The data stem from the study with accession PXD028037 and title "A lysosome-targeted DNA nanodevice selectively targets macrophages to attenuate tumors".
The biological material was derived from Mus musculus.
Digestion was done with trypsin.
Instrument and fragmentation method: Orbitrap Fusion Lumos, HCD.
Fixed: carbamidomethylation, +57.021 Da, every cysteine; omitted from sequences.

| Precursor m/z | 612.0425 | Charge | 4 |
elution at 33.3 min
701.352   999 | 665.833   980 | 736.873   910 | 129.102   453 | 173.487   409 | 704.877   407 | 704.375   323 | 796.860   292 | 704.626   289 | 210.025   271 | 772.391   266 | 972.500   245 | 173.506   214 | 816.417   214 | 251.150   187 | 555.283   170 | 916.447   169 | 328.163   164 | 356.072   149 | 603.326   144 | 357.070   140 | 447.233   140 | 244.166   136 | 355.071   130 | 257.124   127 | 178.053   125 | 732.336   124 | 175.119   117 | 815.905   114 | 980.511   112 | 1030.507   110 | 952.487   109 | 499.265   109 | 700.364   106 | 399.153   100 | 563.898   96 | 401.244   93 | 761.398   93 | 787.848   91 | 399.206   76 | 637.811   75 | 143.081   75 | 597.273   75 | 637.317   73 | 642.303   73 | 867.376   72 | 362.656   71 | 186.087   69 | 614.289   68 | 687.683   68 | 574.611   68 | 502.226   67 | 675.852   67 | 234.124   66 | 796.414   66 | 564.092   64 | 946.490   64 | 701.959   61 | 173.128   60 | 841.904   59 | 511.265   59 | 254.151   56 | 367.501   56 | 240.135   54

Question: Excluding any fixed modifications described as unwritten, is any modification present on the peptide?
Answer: No, none to report.

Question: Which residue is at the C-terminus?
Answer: Residue: arginine (R).

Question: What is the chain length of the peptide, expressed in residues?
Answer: A total of 30 residues.

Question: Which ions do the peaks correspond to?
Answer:
175.12 → y1 +R
447.23 → y5
704.38 → y8 +GSL
761.40 → y9 +G
1030.51 → y12 +PGD
637.32 → y14++ +SR
665.83 → y15++ +G
701.35 → y16++ +A
736.87 → y17++ +A
772.39 → y18++ +A
815.91 → y19++ +S
916.45 → y22++ +GGS
143.08 → b2 +AA
257.12 → b3 +N
328.16 → b4 +A
399.21 → b5 +A
614.29 → b8 +SGA
597.27 → b8-NH3
186.09 → internal AN

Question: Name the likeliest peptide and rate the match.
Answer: AANAASGAGGSSAAAGSRPGDGGSLGSGAR
Estimated probability: 99%

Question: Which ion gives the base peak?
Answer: m/z 701.352 = y16++; the last 16 residues (AGSRPGDGGSLGSGAR), charge 2+.

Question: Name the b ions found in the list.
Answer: b2, b3, b4, b5 and b8.